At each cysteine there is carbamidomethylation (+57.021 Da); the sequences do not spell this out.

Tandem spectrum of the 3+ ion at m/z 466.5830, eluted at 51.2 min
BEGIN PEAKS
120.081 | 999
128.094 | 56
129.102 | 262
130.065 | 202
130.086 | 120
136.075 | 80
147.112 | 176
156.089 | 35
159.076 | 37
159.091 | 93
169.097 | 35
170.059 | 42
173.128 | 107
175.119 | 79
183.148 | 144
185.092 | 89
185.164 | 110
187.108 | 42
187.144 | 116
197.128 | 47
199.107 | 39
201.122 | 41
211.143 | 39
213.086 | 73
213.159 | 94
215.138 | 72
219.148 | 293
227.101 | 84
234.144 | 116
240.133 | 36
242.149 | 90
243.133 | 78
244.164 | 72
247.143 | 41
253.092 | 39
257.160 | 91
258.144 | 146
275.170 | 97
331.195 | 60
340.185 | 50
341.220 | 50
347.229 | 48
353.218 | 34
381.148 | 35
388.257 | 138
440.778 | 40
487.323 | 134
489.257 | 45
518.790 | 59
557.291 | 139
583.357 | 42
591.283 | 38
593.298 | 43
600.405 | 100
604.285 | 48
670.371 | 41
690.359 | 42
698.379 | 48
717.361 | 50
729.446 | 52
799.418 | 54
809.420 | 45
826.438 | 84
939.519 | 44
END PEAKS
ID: FVDPIQDHVLSK (prob. 99%)
Modifications: none
Theoretical neutral mass: 1396.7351 Da
Error: -5.6 ppm
Explained intensity: 43%
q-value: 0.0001
Source protein: Afadin (Afdn, Q9QZQ1)
Location: 499-510
Taxon: Mus musculus
Fragment assignments:
BEGIN PEAKS
120.081 | 999 [immonium F]
128.094 | 56 [?]
129.102 | 262 [y1-H2O]
130.065 | 202 [?]
130.086 | 120 [y1-NH3]
136.075 | 80 [?]
147.112 | 176 [y1]
156.089 | 35 [?]
159.076 | 37 [?]
159.091 | 93 [?]
169.097 | 35 [?]
170.059 | 42 [?]
173.128 | 107 [?]
175.119 | 79 [?]
183.148 | 144 [?]
185.092 | 89 [?]
185.164 | 110 [?]
187.108 | 42 [?]
187.144 | 116 [?]
197.128 | 47 [?]
199.107 | 39 [?]
201.122 | 41 [?]
211.143 | 39 [?]
213.086 | 73 [?]
213.159 | 94 [?]
215.138 | 72 [y4-NH3 2+]
219.148 | 293 [a2]
227.101 | 84 [?]
234.144 | 116 [y2]
240.133 | 36 [?]
242.149 | 90 [?]
243.133 | 78 [?]
244.164 | 72 [?]
247.143 | 41 [b2]
253.092 | 39 [?]
257.160 | 91 [?]
258.144 | 146 [?]
275.170 | 97 [?]
331.195 | 60 [?]
340.185 | 50 [?]
341.220 | 50 [?]
347.229 | 48 [y3]
353.218 | 34 [?]
381.148 | 35 [int(QDH)]
388.257 | 138 [?]
440.778 | 40 [?]
487.323 | 134 [?]
489.257 | 45 [?]
518.790 | 59 [y9 2+]
557.291 | 139 [?]
583.357 | 42 [y5]
591.283 | 38 [int(PIQDH)]
593.298 | 43 [?]
600.405 | 100 [?]
604.285 | 48 [?]
670.371 | 41 [?]
690.359 | 42 [int(PIQDHV)]
698.379 | 48 [y6]
717.361 | 50 [?]
729.446 | 52 [?]
799.418 | 54 [?]
809.420 | 45 [y7-NH3]
826.438 | 84 [y7]
939.519 | 44 [y8]
END PEAKS
Probable second peptide in the scan: KTTPELEIVLQK, 3+, precursor 466.94. Ions: y2 275.170, b3 331.195, y3 388.257, y4 487.323, b5 557.291, y5 600.405, b6 670.371, y6 729.446, b7 799.418

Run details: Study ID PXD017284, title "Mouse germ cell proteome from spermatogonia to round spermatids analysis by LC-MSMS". Species sampled: Mus musculus. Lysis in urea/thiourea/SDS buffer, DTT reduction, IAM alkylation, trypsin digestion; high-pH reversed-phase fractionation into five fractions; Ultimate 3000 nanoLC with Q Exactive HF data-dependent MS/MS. Conditions of this sample: material: male germ cells; fraction: fraction 3. Digestion: trypsin. Precursors were fragmented using HCD; instrument: Q Exactive HF.